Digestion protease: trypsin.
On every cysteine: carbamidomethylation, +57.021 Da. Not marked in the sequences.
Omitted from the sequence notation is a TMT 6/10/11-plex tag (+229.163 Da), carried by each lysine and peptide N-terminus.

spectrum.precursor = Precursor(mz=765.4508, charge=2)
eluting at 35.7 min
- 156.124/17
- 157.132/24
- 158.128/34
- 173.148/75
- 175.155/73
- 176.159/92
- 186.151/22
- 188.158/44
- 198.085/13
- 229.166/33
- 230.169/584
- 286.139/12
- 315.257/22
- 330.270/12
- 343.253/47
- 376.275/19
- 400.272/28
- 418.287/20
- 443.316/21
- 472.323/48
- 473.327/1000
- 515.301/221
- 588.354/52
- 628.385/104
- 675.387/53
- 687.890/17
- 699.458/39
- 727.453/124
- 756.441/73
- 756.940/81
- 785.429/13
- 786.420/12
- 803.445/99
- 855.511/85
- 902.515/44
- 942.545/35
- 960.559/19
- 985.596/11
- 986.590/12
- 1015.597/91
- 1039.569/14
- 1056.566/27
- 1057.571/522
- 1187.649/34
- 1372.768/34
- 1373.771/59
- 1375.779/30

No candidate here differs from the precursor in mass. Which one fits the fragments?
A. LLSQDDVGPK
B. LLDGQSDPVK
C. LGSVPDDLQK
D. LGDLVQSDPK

D, which is LGDLVQSDPK.

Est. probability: 99%
Assignments: 230.169: cleaved tag | 286.139: internal-GDL | 315.257: a1 | 343.253: b1 | 376.275: y1 | 400.272: b2 | 473.327: y2 | 515.301: b3 | 588.354: y3 | 628.385: b4 | 675.387: y4 | 699.458: a5 | 727.453: b5 | 756.441: prec-18(2+) | 756.940: prec-17(2+) | 785.429: y5-18 | 786.420: y5-17 | 803.445: y5 | 855.511: b6 | 902.515: y6 | 942.545: b7 | 1015.597: y7 | 1039.569: b8-18 | 1057.571: b8 | 1187.649: y9